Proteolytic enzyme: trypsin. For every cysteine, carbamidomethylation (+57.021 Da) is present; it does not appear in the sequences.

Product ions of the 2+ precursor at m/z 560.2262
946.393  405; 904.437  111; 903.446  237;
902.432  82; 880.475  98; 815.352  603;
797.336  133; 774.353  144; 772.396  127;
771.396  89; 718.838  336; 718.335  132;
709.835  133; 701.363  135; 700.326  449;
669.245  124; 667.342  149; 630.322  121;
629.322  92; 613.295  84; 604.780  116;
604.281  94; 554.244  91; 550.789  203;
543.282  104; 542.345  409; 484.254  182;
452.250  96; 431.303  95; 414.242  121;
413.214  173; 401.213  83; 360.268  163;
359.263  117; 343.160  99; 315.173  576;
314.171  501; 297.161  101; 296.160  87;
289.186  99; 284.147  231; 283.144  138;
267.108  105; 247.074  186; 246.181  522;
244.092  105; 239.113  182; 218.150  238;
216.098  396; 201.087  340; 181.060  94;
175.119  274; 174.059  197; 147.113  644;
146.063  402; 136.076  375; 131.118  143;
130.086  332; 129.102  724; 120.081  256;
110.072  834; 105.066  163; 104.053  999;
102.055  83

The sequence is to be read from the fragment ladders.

The 2+ precursor ion, m/z 560.2262, has neutral mass 1118.438 Da.

y series (read from the C-terminus; start 19.018, water plus a proton):
y1 147.113: +128.095 = K
y3 413.214: +266.101 = a gap consistent with E + H
y4 484.254: +71.040 = A
y5 613.295: +129.041 = E
y6 700.326: +87.031 = S
y7 815.352: +115.026 = D
y8 946.393: +131.041 = M
From the last y ion to the whole peptide (MH+): 173.05 = M with the terminal +42.01

The steps fix (+42.01)-MMDSEA[266.101]K, where a mass stands for residues that they leave open.

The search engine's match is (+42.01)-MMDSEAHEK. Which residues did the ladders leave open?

266.101: HE, 266.102 by calculation
The peptide's calculated mass is 1118.437 Da.

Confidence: very high
Interpreted peaks: {"E immonium": 102.055, "M immonium": 104.053, "H immonium": 110.072, "y1-H2O": 129.102, "y1-NH3": 130.086, "a1": 146.063, "y1": 147.113, "b1": 174.059, "y3": 413.214, "y4": 484.254, "y5": 613.295, "y6": 700.326, "y7-H2O": 797.336, "y7": 815.352, "y8": 946.393}